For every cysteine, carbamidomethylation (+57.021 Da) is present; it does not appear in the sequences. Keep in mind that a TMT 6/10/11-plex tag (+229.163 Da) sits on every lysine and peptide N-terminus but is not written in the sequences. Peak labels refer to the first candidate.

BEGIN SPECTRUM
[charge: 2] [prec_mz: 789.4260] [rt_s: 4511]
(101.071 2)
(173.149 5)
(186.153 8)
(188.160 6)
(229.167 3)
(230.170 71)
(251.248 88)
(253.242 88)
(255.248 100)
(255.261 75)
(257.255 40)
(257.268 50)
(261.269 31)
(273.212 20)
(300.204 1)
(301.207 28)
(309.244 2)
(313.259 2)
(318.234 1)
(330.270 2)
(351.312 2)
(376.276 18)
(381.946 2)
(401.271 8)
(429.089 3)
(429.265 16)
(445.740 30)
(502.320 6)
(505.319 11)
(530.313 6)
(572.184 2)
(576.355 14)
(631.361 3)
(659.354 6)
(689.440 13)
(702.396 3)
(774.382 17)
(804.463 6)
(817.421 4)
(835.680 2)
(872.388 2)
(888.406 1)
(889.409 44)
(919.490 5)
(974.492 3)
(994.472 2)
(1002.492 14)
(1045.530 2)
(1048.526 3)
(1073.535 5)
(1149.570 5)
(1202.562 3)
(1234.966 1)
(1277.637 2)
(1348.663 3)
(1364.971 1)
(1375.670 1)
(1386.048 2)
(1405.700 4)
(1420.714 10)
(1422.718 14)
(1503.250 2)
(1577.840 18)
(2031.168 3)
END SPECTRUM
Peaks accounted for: 101.071 -> Q immonium | 230.170 -> intact tag | 273.212 -> a1 | 301.207 -> b1 | 376.276 -> y1 | 401.271 -> a2 | 429.265 -> b2 | 502.320 -> a3 | 505.319 -> y2 | 530.313 -> b3 | 576.355 -> y3 | 631.361 -> a4 | 659.354 -> b4 | 689.440 -> y4 | 774.382 -> b5 | 804.463 -> y5 | 872.388 -> b6-NH3 | 889.409 -> b6 | 919.490 -> y6 | 974.492 -> a7 | 1002.492 -> b7 | 1045.530 -> a8 | 1048.526 -> y7 | 1073.535 -> b8 | 1149.570 -> y8 | 1202.562 -> b9 | 1277.637 -> y9 | 1577.840 -> p
Best match: AQTEDDLAEK (high)
Modifications: only the fixed ones; Chemical formula: C61[13C]8H114N14[15N]2O25; Mass error: +1.5 ppm; Intensity explained: 37%; Cleavages seen: 9 of 9; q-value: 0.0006; Protein: Un-named hu7910 (A0A3Q2CVJ3); Precursor neutral mass: 1576.837 Da

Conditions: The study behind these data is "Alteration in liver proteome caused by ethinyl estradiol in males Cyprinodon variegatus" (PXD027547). The sample derives from Cyprinodon variegatus. The digesting enzyme was trypsin. Measurements were performed with LTQ Orbitrap Elite as the instrument.